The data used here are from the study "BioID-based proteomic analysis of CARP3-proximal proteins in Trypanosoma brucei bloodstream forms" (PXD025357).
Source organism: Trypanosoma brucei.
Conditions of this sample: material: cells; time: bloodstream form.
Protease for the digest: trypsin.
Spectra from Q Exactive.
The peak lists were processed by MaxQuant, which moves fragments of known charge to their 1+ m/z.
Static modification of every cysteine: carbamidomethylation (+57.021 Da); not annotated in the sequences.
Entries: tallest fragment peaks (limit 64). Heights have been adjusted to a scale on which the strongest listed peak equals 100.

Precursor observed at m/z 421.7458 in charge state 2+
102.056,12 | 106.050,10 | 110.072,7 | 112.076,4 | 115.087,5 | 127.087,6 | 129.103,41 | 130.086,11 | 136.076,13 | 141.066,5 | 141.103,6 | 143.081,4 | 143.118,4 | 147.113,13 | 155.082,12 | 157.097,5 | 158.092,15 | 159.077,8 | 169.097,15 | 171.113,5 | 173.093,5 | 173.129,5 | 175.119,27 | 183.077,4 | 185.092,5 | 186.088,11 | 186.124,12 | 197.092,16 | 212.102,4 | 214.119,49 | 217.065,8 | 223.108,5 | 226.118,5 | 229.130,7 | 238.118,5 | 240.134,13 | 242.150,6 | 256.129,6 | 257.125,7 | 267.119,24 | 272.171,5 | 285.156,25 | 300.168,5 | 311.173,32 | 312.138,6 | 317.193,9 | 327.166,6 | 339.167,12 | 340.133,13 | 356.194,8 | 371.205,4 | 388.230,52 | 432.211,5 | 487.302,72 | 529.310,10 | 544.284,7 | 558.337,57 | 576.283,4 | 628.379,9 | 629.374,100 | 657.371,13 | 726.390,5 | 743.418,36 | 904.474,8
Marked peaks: 175.119 y1 +R, 317.193 y3 +AA, 388.230 y4 +A, 487.302 y5 +V, 558.337 y6 +A, 629.374 y7 +A, 743.418 y8 +N, 214.119 b2 +VN, 285.156 b3 +A, 356.194 b4 +A, 158.092 y1-NH3, 229.130 y2-NH3, 300.168 y3-NH3, 371.205 y4-NH3, 726.390 y8-NH3, 197.092 b2-NH3, 339.167 b4-NH3, 186.124 a2, 115.087 int(AA-CO), 143.081 int(AA), 143.118 int(AV-CO), 171.113 int(AV), 186.088 int(NA), 242.150 int(AAV), 257.125 int(NAA)
Top hit: VNAAVAAAR
ID confidence: firm
Other candidates: none
Theoretical neutral mass: 841.4770 Da
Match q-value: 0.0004
Residues the ladder does not order: none